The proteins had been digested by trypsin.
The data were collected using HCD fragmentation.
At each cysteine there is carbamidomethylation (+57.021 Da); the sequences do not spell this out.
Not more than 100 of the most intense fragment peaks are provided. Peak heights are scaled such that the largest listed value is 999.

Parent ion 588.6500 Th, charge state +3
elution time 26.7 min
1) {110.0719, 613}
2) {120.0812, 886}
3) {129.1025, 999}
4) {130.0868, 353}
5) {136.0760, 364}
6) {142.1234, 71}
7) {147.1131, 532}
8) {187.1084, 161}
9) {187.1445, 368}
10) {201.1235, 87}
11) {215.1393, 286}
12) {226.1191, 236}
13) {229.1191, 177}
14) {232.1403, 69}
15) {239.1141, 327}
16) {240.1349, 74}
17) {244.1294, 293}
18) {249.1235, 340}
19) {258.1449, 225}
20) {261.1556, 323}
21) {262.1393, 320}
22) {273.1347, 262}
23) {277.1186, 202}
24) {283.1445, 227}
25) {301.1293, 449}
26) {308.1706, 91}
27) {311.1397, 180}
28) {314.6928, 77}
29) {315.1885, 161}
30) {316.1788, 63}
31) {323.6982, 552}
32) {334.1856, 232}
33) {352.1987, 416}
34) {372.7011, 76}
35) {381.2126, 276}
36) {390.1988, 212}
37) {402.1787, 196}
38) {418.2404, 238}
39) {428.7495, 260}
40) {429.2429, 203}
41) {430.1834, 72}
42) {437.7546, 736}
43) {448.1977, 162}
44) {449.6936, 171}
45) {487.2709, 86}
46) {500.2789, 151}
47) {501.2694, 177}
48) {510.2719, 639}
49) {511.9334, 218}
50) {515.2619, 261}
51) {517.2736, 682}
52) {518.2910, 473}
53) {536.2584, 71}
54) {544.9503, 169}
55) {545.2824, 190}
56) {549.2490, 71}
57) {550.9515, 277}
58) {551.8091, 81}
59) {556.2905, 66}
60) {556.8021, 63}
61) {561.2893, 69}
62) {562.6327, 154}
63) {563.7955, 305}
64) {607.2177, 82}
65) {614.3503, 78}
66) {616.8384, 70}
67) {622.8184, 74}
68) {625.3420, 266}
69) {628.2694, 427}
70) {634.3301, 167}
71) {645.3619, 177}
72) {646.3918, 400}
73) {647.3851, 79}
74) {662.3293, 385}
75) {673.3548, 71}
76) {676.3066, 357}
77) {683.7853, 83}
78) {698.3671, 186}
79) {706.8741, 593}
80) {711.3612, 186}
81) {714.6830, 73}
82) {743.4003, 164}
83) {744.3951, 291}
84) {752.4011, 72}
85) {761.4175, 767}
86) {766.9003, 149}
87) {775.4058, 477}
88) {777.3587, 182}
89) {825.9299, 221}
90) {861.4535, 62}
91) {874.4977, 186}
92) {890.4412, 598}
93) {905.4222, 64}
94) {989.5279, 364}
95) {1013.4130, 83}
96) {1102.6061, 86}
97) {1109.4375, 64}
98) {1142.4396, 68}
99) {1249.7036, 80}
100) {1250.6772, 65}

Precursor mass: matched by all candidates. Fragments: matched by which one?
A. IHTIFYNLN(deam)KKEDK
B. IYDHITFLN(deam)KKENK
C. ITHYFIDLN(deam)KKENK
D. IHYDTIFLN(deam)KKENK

C, peptide ITHYFIDLN(deam)KKENK.

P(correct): 99%
Annotated peaks: 147.11 y1 | 261.16 y2 | 390.20 y3 | 518.29 y4 | 646.39 y5 | 323.70 y5^2 | 761.42 y6 | 381.21 y6^2 | 874.50 y7 | 437.75 y7^2 | 989.53 y8 | 1102.61 y9 | 551.81 y9^2 | 625.34 y10^2 | 706.87 y11^2 | 517.27 y12^3 | 825.93 y13^2 | 550.95 y13^3 | 215.14 b2 | 352.20 b3 | 515.26 b4 | 662.33 b5 | 775.41 b6 | 890.44 b7 | 752.40 b12^2 | 129.10 y1-H2O | 130.09 y1-NH3 | 244.13 y2-NH3 | 500.28 y4-H2O | 501.27 y4-NH3 | 314.69 y5-H2O^2 | 315.19 y5-NH3^2 | 743.40 y6-H2O | 744.40 y6-NH3 | 372.70 y6-NH3^2 | 428.75 y7-H2O^2 | 429.24 y7-NH3^2 | 616.84 y10-NH3^2 | 698.37 y11-NH3^2 | 766.90 y12-NH3^2 | 334.19 b3-H2O | 187.14 a2 | 201.12 int ID-CO | 229.12 int ID | 239.11 int TH | 240.13 int KE-H2O | 258.14 int KE | 273.13 int HY-CO | 283.14 int YF-CO | 301.13 int HY | 311.14 int YF | 402.18 int THY | 448.20 int HYF | 549.25 int THYF | 110.07 imm H | 120.08 imm F | 136.08 imm Y